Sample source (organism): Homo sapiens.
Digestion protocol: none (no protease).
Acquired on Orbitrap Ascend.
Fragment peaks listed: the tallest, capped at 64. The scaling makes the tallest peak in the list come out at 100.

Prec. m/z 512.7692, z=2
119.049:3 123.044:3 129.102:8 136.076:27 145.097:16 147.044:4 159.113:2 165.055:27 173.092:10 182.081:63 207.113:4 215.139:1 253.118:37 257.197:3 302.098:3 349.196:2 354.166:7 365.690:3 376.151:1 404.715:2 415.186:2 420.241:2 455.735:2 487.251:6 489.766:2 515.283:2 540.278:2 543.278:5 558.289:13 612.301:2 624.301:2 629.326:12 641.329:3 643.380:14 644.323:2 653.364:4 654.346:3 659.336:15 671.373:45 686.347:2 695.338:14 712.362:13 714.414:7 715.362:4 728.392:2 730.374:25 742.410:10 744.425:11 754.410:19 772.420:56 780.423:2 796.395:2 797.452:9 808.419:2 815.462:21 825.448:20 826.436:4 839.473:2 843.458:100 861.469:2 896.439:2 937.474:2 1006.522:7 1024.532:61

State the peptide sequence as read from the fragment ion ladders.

Precursor: m/z 512.7692; charge: 2+; neutral mass: 1023.524 Da.

The y ions, taken from the C-terminus, build up from water plus a proton (19.018):
y1 182.081: +163.063 = Y
y2 253.118: +71.037 = A
y3 354.166: +101.048 = T
y ion 896.439: +542.273 = residues left unassigned
From the final y ion to the full peptide (MH+): 128.09 = K

Beginning at a proton (1.007), read the b ions from the N-terminus:
b2 257.197: +256.190 = possibly K + K
b4 487.251: +230.054 = possibly D + D
b5 558.289: +71.038 = A
b6 671.373: +113.084 = L/I
b7 772.420: +101.047 = T
b8 843.458: +71.038 = A
Going from the last b ion to the whole peptide (MH+ minus water): 163.06 = Y

Joining the ladders at b 257.197 and y 896.439: 128.10 = K

Putting the steps together: KK(230.054 Da)ALTAY. This is not a full sequence. Each L may be isoleucine.

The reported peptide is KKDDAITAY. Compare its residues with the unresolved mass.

230.054 = DD (calculated 230.054)
Peptide mass: 1023.524 Da (calculated).

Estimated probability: 99%
Explained peaks: b8 = 843.458, y1 = 182.081, parent = 1024.532, b7 = 772.420, b6 = 671.373, y2 = 253.118, immonium Y = 136.076, a8 = 815.462, b8-H2O = 825.448, b7-H2O = 754.410, int TA-CO = 145.097, a6 = 643.380, b5 = 558.289, a7 = 744.425, int TA = 173.092, y3 = 354.166, b4 = 487.251, b8-NH3 = 826.436, b6-H2O = 653.364, b6-NH3 = 654.346, b2 = 257.197, int DDA = 302.098, int DDAI = 415.186, y8 = 896.439, b5-H2O = 540.278, int IT = 215.139